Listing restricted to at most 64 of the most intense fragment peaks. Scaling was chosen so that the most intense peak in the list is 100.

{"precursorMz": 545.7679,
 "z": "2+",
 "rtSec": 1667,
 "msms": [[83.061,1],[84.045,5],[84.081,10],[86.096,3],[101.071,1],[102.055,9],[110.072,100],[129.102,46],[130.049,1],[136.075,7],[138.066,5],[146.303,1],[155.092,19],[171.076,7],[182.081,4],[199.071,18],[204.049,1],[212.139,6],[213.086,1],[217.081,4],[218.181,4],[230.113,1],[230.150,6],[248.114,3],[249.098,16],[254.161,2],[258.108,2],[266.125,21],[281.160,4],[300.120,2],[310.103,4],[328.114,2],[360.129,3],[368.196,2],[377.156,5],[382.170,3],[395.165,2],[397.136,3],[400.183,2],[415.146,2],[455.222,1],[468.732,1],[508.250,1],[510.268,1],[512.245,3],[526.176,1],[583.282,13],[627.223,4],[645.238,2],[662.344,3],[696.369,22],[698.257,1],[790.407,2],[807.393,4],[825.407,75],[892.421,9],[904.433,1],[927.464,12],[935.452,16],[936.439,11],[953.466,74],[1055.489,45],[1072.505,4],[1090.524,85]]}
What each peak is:
ion	m/z
y1 +Y	182.08
y4 +RSS	512.25
y5 +A	583.28
y6 +I	696.37
y7 +E	825.41
y8 +Q	953.47
b2 +HQ	266.13
b3 +E	395.17
b4 +I	508.25
b6²⁺ +AR	368.20
y7-H2O	807.39
y8-H2O	935.45
y8-NH3	936.44
b2-H2O	248.11
b2-NH3	249.10
b3-H2O	377.16
b8-NH3	892.42
precursor	1090.52
internal-QE-CO	230.11
internal-QE	258.11
immonium E-H2O	84.05
immonium L/I	86.10
immonium Q	101.07
immonium E	102.06
immonium H	110.07
immonium Y	136.08
Best hit: HQEIARSSY
Match probability: 0.99
PTMs: none; Elemental formula: C46H71N15O16; Protein match: Protein arginine N-methyltransferase 7 (PRMT7, Q9NVM4); Position in protein: 27-35; Species: Homo sapiens; Measured neutral mass: 1089.521 Da; Order not shown by the fragments: none

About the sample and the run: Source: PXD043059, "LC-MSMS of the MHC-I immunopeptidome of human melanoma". The sample under study is from Homo sapiens. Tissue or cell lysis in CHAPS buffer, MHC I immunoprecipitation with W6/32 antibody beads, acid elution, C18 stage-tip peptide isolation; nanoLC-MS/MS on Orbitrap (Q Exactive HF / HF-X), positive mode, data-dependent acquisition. Experimental condition: extract: MHC class I immunoprecipitated peptides. Keep in mind that nobody digested this sample with a protease before measuring it.